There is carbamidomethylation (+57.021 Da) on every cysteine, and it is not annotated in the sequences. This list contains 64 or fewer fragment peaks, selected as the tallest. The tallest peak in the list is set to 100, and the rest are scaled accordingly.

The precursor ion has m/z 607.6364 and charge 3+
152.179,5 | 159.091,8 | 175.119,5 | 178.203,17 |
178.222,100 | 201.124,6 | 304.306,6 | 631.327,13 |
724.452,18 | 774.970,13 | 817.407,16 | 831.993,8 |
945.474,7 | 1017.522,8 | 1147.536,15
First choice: QLSLTMMAQWTHFAR (0.90)
Mods: none
Precursor error: +0.7 ppm
Matched intensity: 26%
Bond coverage: 5 of 14
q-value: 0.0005
From protein: Carboxylesterase 3 (CES3, Q6UWW8)
Taxon: Homo sapiens
Order not shown by the fragments: Q1-M6, M7-A8, T11-A14
Fragment matches: 175.119 (y1 +R), 631.327 (y5), 817.407 (y6 +W), 945.474 (y7 +Q), 1147.536 (y9 +MA), 159.091 (W immonium)

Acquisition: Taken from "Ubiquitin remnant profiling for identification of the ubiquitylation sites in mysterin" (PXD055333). Source species: Homo sapiens. Cleaved with trypsin. Instrument and fragmentation method: Orbitrap Fusion Lumos, HCD.